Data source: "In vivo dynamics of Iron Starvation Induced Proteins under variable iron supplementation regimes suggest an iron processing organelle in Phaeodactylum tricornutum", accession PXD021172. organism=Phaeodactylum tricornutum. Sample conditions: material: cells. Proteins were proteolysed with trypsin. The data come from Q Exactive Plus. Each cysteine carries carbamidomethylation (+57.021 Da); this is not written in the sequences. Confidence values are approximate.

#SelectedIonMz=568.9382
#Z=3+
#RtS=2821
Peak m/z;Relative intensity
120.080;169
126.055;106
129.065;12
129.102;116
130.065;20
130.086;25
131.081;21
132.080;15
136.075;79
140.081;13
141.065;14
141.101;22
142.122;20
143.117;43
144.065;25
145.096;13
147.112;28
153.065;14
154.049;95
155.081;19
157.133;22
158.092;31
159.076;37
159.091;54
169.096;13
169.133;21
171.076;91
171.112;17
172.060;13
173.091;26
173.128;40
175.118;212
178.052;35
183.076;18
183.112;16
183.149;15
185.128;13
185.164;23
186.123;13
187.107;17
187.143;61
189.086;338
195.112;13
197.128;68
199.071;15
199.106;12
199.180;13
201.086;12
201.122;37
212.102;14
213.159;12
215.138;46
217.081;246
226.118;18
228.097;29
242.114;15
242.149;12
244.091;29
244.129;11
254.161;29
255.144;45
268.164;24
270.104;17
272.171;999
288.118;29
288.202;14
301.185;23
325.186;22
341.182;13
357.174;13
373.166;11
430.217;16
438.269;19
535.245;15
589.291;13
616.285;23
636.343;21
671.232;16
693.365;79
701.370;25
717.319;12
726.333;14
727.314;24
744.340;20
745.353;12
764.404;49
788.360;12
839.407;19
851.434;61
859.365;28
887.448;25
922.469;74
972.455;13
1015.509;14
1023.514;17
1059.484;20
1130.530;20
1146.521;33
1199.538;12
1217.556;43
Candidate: SEASSIDQWWKDPR
Posterior probability: 0.99
Modifications: none
Theoretical neutral mass: 1703.7903 Da
Precursor mass error: +1.4 ppm
Intensity explained: 53%
From protein: Uncharacterized protein (PTTT1_LOCUS15895, A0A8J9S2X2)
Precursor neutral mass: 1703.793 Da
Order taken from the database: S1-E2, S4-I6, W10-D12
Peak assignments:
131.081 → int AS-CO
141.065 → int AS-H2O
158.092 → y(1)-NH3
159.076 → int AS
159.091 → imm. W
173.091 → int EA-CO
173.128 → int SI-CO
175.118 → y(1)
183.076 → int EA-H2O
183.112 → int SI-H2O
189.086 → a(2)
199.071 → b(2)-H2O
201.086 → int EA
201.122 → int SI
217.081 → b(2)
244.091 → int DQ
244.129 → int KD
254.161 → y(2)-H2O
255.144 → y(2)-NH3
270.104 → b(3)-H2O
272.171 → y(2)
288.118 → b(3)
341.182 → int KDP
357.174 → int IDQ
373.166 → int WW
616.285 → int WWKD
701.370 → y(5)
717.319 → b(12)++
887.448 → y(6)
1015.509 → y(7)
1130.530 → y(8)